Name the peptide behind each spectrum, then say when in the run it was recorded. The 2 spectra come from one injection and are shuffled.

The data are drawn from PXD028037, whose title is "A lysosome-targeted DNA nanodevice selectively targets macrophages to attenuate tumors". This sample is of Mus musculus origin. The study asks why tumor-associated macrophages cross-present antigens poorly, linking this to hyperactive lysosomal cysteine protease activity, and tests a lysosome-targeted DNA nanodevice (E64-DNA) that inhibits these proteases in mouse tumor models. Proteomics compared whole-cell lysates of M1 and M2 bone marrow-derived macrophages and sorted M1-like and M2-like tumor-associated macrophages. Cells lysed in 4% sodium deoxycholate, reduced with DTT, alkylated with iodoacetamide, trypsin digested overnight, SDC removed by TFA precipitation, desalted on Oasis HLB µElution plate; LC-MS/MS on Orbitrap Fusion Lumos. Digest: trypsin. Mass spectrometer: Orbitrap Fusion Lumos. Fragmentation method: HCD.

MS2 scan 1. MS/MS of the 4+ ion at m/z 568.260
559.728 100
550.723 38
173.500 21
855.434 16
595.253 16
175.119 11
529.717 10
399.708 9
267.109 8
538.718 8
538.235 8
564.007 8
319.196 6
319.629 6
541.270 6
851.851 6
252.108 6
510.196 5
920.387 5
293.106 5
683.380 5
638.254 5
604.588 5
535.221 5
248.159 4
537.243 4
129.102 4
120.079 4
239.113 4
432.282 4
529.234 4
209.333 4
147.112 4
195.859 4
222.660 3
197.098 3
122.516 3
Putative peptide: HEENQQATHNPEGN[Deamidated]GGHLATK, 98%
Peak assignments:
129.102 y1-H2O
147.112 y1
239.113 a2
248.159 y2
252.108 internal GGH
267.109 b2
319.196 y3
319.629 b5++
399.708 y8++
432.282 y4
510.196 b4
529.234 b9-H2O++
529.717 b9-NH3++
538.235 b9++
541.270 y11++
564.007 prec-NH3++++
595.253 b10++
638.254 b5
683.380 y7
855.434 y9
920.387 b8-H2O
Elution time: 19.1 minutes

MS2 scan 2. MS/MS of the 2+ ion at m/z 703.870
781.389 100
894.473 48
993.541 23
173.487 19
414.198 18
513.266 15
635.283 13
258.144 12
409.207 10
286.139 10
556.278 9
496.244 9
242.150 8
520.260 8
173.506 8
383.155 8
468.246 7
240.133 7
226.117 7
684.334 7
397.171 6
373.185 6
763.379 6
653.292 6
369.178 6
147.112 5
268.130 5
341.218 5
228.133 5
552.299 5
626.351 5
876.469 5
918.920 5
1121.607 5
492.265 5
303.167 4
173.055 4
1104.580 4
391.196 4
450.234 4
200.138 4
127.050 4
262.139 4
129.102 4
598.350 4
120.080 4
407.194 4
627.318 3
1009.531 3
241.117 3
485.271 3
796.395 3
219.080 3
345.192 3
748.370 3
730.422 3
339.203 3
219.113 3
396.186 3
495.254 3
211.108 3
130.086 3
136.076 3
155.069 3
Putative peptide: N[Deamidated]GLQVLPGAFFDK, 98%
Peak assignments:
120.080 Imm-F
129.102 y1-H2O
130.086 y1-NH3
147.112 y1
173.055 b2
200.138 internal QV-CO
219.113 internal AF
226.117 internal PGA
228.133 internal QV
242.150 internal LQ
258.144 a3
262.139 y2
268.130 b3-H2O
286.139 b3
339.203 internal LPGA
341.218 internal LQV
373.185 internal PGAF
391.196 y7++
396.186 b4-H2O
397.171 b4-NH3
409.207 y3
414.198 b4
485.271 a5
495.254 b5-H2O
496.244 b5-NH3
513.266 b5
552.299 y10-H2O++
556.278 y4
626.351 b6
627.318 y5
635.283 internal PGAFFD
684.334 y6
763.379 y7-H2O
781.389 y7
876.469 y8-H2O
894.473 y8
993.541 y9
1104.580 y10-NH3
1121.607 y10
Elution time: 167.4 minutes